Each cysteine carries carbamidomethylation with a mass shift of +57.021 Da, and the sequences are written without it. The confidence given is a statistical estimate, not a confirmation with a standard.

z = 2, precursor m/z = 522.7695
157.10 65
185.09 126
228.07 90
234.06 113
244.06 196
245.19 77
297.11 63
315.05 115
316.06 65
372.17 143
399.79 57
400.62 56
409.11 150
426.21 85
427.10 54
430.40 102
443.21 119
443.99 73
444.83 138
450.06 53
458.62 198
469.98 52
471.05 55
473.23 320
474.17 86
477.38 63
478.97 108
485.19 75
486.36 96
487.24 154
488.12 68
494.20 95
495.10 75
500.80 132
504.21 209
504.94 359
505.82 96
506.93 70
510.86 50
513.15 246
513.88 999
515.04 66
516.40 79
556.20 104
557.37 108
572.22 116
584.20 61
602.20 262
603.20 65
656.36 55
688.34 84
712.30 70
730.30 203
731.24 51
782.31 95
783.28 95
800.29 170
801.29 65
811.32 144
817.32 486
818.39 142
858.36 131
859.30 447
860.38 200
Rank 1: AGVSQEPAASK
Probability correct: 0.99
Elemental formula: C43H73N13O17; Monoisotopic mass: 1043.5247 Da; Matched intensity: 46%; Cleavages seen: 6 of 10; Residues whose order the peaks leave open: G2-V3, P7-A9, S10-K11
Interpreted peaks:
513.88 → p-H2O++
817.32 → y8
473.23 → y5
602.20 → y6
730.30 → y7
800.29 → y8-NH3
487.24 → y10++
409.11 → y8++
811.32 → b9
818.39 → y8 isotope
443.21 → b5
572.22 → b6
315.05 → b4
234.06 → y2
228.07 → b3
474.17 → y5 isotope
426.21 → b5-NH3
801.29 → y8-NH3 isotope
603.20 → y6 isotope
297.11 → b4-H2O
584.20 → y6-H2O
731.24 → y7 isotope

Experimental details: The sample: run type: standard; material: synthetic tryptic peptide pool. Run on Orbitrap Fusion ETD, fragmented with CID. Fragments were measured at unit resolution, so match them within 0.5 m/z. The peptides are synthetic standards.